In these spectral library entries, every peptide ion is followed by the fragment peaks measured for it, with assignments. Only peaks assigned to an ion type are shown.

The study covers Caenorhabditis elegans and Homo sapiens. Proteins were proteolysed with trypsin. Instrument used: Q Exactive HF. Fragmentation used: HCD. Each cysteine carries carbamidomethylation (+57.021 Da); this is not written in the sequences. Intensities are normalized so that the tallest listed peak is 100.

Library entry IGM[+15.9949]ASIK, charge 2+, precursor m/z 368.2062
60.045 | 4 (imm(S))
84.081 | 15 (imm(K-NH3))
86.096 | 100 (imm(L/I))
104.053 | 29 (imm(M))
129.102 | 18 (y(1)-H2O)
130.086 | 10 (y(1)-NH3)
143.118 | 23 (a(2))
147.113 | 17 (y(1))
171.113 | 7 (b(2))
558.325 | 6 (y(6)-CH4SO)
622.320 | 5 (y(6))
Chance of being right: 0.95